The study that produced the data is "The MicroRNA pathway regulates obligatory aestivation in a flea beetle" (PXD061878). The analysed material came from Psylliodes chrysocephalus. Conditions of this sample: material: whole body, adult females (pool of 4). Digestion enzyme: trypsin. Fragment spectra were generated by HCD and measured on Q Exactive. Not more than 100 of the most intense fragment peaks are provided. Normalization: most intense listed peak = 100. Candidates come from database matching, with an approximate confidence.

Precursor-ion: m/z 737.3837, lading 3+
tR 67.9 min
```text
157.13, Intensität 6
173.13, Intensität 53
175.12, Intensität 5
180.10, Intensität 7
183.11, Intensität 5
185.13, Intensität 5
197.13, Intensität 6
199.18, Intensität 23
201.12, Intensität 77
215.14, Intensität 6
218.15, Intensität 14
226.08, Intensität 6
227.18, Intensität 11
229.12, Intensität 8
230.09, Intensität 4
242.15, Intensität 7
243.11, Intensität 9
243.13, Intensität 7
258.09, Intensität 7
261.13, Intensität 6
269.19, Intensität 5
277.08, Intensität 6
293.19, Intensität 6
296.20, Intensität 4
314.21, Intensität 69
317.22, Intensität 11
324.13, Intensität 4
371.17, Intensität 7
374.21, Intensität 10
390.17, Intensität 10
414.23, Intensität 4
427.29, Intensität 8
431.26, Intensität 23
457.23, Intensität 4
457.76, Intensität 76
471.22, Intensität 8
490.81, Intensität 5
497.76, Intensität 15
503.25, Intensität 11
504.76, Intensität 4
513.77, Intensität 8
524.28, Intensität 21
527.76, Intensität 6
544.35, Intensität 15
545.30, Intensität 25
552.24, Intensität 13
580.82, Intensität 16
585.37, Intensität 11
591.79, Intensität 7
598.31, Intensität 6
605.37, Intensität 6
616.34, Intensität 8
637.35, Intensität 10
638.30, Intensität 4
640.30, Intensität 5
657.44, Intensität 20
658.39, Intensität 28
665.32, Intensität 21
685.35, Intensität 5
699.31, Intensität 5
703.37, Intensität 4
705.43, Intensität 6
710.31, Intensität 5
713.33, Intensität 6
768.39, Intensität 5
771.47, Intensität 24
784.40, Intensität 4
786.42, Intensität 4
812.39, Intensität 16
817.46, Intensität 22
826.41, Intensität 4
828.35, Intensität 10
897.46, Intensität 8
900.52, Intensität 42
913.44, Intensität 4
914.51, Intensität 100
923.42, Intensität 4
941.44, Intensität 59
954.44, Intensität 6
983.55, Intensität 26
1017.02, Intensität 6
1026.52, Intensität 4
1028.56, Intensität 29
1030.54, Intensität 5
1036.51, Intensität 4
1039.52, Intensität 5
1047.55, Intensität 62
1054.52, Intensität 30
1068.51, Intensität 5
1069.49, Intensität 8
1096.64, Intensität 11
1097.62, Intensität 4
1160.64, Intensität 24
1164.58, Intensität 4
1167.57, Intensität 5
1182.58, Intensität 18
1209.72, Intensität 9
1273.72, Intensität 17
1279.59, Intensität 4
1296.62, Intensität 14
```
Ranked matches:
1. IDGEHLFELQNPC(+57.02)LLNGLK - near certain
Mods: carbamidomethylation on C13
Precursor mass error: +4.1 ppm
Share of listed intensity explained: 49%
Backbone bonds with an ion: 13 of 18
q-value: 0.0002
Source protein: Uncharacterized protein (PSYICH_LOCUS2959, A0A9P0G473)
Location: 134-152
Stretches of unproven order: I1-D2, G3-H5, G17-K19
Interpreted peaks: 199.18 internal-LL-CO, 201.12 a2+, 215.14 internal-EL-CO, 227.18 internal-LL, 229.12 b2+, 230.09 internal-PC(+57.02)-CO, 242.15 internal-LQ, 243.11 internal-QN, 243.13 internal-EL, 258.09 internal-PC(+57.02), 317.22 y3+, 324.13 internal-GEH, 371.17 internal-PC(+57.02)L, 414.23 y4-NH3+, 431.26 y4+, 457.76 y8++, 471.22 b8++, 527.76 b9++, 544.35 y5+, 552.24 b5+, 591.79 b10++, 640.30 b11-NH3++, 657.44 y6+, 665.32 b6+, 784.40 a7+, 812.39 b7+, 817.46 y7+, 913.44 a8+, 914.51 y8+, 923.42 b8-H2O+, 941.44 b8+, 1026.52 a9+, 1028.56 y9+, 1036.51 b9-H2O+, 1054.52 b9+, 1164.58 b10-H2O+, 1182.58 b10+, 1279.59 b11-NH3+, 1296.62 b11+
Likely co-fragmented peptide: TVLIM(+15.99)ELINNVAK, 2+, precursor 737.42. Ions: 218.15 y2+, 314.21 b3+, 427.29 b4+, 545.30 y5+, 658.39 y6+, 703.37 b6+, 771.47 y7+, 900.52 y8+, 1047.55 y9+, 1160.64 y10+, 1273.72 y11+